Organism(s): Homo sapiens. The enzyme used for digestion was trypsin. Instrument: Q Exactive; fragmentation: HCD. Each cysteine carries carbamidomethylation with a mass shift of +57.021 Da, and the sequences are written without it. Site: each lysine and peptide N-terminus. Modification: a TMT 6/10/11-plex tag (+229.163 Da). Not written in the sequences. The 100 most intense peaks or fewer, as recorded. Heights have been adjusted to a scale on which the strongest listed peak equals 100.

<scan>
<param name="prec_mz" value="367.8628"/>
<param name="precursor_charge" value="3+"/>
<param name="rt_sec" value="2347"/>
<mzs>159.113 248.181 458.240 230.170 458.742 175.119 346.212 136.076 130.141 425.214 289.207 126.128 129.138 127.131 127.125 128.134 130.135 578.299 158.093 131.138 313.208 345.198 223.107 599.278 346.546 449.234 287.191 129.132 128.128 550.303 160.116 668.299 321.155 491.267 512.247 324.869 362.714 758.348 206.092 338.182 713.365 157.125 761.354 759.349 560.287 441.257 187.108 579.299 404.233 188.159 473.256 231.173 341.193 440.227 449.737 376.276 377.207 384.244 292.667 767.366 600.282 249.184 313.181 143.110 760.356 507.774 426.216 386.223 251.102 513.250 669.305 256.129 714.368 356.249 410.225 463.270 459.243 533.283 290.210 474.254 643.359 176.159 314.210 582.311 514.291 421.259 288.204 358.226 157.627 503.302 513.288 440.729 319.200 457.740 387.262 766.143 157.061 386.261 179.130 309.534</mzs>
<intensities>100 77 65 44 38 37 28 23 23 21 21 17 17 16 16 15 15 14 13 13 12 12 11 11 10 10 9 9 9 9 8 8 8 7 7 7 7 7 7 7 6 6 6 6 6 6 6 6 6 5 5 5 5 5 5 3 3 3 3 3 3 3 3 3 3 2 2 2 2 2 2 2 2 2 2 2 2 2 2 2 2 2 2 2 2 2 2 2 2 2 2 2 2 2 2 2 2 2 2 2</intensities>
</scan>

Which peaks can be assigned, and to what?
y1 at 175.119, y2 at 338.182, y3 at 425.214, y4 at 512.247, y5 at 599.278, b3 at 503.302, y1-17 at 158.093, y2-17 at 321.155, y6-18 at 668.299, y7-18 at 767.366, a1 at 289.207, imm. Y at 136.076, intact tag at 230.170, reporter ion at 126.128, reporter ion at 127.125, reporter ion at 127.131, reporter ion at 128.128, reporter ion at 128.134, reporter ion at 129.132, reporter ion at 129.138, reporter ion at 130.135, reporter ion at 130.141, reporter ion at 131.138, intact tag+i at 231.173, a1+i at 290.210, y3+i at 426.216, y4+i at 513.250, y5+i at 600.282, y6-18+i at 669.305

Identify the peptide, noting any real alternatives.
SVSSSSYR - secure, 99%

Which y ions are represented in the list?
y1, y2, y3, y4 and y5.